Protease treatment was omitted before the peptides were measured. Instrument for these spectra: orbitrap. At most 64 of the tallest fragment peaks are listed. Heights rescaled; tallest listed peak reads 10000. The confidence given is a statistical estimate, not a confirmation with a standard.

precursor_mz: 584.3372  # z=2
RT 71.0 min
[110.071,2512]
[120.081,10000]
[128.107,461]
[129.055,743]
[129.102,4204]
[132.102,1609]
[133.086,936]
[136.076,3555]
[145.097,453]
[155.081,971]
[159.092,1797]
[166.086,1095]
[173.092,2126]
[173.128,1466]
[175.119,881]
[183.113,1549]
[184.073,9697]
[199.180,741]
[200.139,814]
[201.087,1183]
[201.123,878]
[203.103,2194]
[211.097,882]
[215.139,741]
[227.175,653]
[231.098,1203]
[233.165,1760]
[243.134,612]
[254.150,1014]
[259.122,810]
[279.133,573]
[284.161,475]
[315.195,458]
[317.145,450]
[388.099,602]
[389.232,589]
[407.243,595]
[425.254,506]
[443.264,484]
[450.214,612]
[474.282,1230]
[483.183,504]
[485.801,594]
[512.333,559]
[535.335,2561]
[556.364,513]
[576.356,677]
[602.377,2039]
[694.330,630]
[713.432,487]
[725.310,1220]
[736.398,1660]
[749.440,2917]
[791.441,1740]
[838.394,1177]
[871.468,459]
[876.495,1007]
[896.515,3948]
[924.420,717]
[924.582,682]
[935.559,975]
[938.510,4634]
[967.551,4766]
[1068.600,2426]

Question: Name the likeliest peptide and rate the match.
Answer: VTAFFKWLR (prob. 0.99)

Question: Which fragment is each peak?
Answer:
120.081	imm. F
159.092	imm. W
173.128	a2
175.119	y1
183.113	b2-H2O
201.123	b2
254.150	b3-H2O
474.282	y3
602.377	y4
749.440	y5
896.515	y6
967.551	y7
1068.600	y8

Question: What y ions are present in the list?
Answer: y1, y3, y4, y5, y6, y7 and y8.

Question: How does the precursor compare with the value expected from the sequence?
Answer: Computed m/z 584.3373, giving -0.2 ppm error.

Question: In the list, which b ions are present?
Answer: b2.

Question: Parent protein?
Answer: Eukaryotic translation initiation factor 4 gamma 1 (EIF4G1, Q04637), residues 1582 to 1590.